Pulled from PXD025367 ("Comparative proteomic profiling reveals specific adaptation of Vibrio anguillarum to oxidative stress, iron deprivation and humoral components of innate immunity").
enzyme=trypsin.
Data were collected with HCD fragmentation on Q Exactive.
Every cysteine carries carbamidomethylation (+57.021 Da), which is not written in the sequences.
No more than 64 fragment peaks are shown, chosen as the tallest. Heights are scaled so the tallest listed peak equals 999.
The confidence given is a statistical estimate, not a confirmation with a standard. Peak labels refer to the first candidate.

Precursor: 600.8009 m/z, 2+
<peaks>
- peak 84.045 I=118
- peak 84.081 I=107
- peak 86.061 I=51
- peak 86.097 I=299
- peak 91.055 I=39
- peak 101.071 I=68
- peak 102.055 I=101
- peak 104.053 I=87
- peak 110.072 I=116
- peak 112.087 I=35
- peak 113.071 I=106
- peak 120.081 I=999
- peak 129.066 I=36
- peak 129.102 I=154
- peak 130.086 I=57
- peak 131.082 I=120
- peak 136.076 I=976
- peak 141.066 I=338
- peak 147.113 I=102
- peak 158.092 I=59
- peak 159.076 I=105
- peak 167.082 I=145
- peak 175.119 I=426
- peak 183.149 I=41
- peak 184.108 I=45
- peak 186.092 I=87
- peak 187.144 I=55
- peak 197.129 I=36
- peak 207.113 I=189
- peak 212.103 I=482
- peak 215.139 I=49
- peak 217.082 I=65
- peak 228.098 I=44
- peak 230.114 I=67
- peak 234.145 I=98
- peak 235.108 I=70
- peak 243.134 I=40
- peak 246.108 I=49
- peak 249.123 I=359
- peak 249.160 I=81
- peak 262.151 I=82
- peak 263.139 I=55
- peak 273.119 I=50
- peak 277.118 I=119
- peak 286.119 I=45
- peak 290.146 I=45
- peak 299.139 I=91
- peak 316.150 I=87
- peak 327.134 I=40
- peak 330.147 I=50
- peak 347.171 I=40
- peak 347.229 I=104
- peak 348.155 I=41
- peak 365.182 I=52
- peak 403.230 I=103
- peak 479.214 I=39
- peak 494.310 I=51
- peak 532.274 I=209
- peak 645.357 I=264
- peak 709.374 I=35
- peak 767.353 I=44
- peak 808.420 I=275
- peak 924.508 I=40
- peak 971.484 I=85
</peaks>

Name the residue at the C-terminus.
Arginine, R.

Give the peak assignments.
| m/z | ion |
|---|---|
| 136.076 | immonium Y |
| 212.103 | b3-18 |
| 175.119 | y1 |
| 141.066 | b2-18 |
| 86.097 | immonium L/I |
| 808.420 | y6 |
| 645.357 | y5 |
| 532.274 | y4 |
| 207.113 | AY-28 internal |
| 131.082 | a2 |
| 84.045 | immonium E-18 |
| 159.076 | b2 |
| 403.230 | y3 |
| 102.055 | immonium E |
| 299.139 | YY-28 internal |
| 971.484 | y7 |
| 235.108 | AY internal |
| 230.114 | b3 |
| 158.092 | y1-17 |
| 273.119 | y2-17 |
| 215.139 | IE-28 internal |
| 290.146 | y2 |
| 243.134 | IE internal |
| 327.134 | YY internal |
| 112.087 | immonium R-17 |

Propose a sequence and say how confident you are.
* GTAYYIELDR | high

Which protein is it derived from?
Phosphoribosylformylglycinamidine synthase (purL, A0AAW4AUM6), residues 108 to 117.

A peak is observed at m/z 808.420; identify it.
m/z 808.420 represents y6, namely the last 6 residues (YIELDR), charge 1+.

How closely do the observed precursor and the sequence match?
Error +4.2 ppm vs. calculated m/z 600.7984.

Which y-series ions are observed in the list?
y1, y2, y3, y4, y5, y6 and y7.